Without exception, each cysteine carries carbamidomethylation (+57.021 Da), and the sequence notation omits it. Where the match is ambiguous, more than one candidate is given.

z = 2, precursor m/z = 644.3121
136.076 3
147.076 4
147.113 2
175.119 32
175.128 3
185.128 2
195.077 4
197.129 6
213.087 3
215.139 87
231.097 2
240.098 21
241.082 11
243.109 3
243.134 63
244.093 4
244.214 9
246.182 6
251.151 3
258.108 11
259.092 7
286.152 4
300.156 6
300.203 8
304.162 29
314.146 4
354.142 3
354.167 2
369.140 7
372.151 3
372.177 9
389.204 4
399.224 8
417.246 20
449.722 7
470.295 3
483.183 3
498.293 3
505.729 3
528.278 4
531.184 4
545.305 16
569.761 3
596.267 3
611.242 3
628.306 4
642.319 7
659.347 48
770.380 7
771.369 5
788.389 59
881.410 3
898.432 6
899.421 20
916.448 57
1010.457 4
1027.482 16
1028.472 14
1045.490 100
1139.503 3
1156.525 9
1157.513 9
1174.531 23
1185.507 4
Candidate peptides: {"LEEQENQIER": "99%"}
Mods: none; Chemical formula: C52H86N16O22; Error: -0.5 ppm; Explained intensity: 85%; Backbone bonds with an ion: 9 of 9; Source protein: Cortexillin, putative (EHI_191900, C4M741); Protein's organism: Entamoeba histolytica; Neutral mass: 1286.610 Da
What each peak is: y1 (175.119); a2 (215.139); internal EE-CO (231.097); internal EQ-H2O (240.098); internal EE-H2O (241.082); internal NQ (243.109); b2 (243.134); internal EN (244.093); internal EQ (258.108); internal EE (259.092); y2-H2O (286.152); y2 (304.162); internal QEN-H2O (354.142); b3-H2O (354.167); internal QEN (372.151); b3 (372.177); y3 (417.246); y7-H2O^2 (449.722); y4-NH3 (528.278); y4 (545.305); y5-NH3 (642.319); y5 (659.347); y6-H2O (770.380); y6-NH3 (771.369); y6 (788.389); y7-H2O (898.432); y7-NH3 (899.421); y7 (916.448); y8-H2O (1027.482); y8-NH3 (1028.472); y8 (1045.490); y9-H2O (1156.525); y9-NH3 (1157.513); y9 (1174.531)

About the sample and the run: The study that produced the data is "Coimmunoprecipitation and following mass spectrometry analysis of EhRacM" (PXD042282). Biological source: Entamoeba histolytica HM-1:IMSS. Experimental condition: strain: HM-1:IMSS; material: trophozoites; genotype: empty vector (pEhEx-HA mock); treatment: DSP crosslinking; medium: BIS medium; extract: anti-HA co-immunoprecipitation eluate. Digestion enzyme: trypsin. MS instrument: Orbitrap Fusion Lumos.